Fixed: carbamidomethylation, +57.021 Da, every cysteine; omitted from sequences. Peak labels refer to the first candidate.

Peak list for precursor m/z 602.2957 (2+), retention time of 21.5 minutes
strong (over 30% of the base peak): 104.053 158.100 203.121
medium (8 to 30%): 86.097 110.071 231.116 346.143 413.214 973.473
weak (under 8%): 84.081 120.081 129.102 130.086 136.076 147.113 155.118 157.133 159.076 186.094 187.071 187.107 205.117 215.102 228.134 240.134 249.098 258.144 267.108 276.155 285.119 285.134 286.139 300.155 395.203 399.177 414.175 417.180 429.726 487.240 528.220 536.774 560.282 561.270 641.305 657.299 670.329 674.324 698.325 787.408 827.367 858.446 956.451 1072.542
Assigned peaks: 147.113 = y1 +K; 276.155 = y2 +E; 413.214 = y3 +H; 560.282 = y4 +F; 674.324 = y5 +N; 787.408 = y6 +L; 858.446 = y7 +A; 429.726 = y7^2+; 973.473 = y8 +D; 487.240 = y8^2+; 1072.542 = y9 +V; 536.774 = y9^2+; 231.116 = b2 +MV; 346.143 = b3 +D; 417.180 = b4 +A; 129.102 = y1-H2O; 130.086 = y1-NH3; 258.144 = y2-H2O; 395.203 = y3-H2O; 657.299 = y5-NH3; 956.451 = y8-NH3; 203.121 = a2; 159.076 = internal DA-CO; 187.071 = internal DA; 187.107 = internal VD-CO; 215.102 = internal VD; 228.134 = internal LN; 249.098 = internal HE-H2O; 267.108 = internal HE; 285.134 = internal FH; 286.139 = internal VDA; 300.155 = internal DAL; 399.177 = internal NFH; 414.175 = internal FHE; 528.220 = internal NFHE; 84.081 = immonium K-NH3; 86.097 = immonium L/I; 104.053 = immonium M; 110.071 = immonium H; 120.081 = immonium F
Potential peptides:
  MVDALNFHEK: 99%
Chemical formula: C53H82N14O16S | Calculated monoisotopic mass: 1202.5754 Da | Precursor mass error: +1.2 ppm | Explained intensity: 85% | Backbone bonds with an ion: 9 of 9 | Source protein: Thioredoxin peroxidase (VSAL_I2441, B6EK71) | Precursor neutral mass: 1202.577 Da | Residues the ladder does not order: none

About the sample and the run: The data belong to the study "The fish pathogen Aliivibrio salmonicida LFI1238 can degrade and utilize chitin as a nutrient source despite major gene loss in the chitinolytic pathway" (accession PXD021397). The sample analysed here came from Aliivibrio salmonicida LFI1238. Recorded for this sample: strain: LFI1238; medium: minimal medium with 1% beta-chitin as sole carbon source; time: mid-exponential phase. The protease used was trypsin. Data were collected with HCD fragmentation on Q Exactive.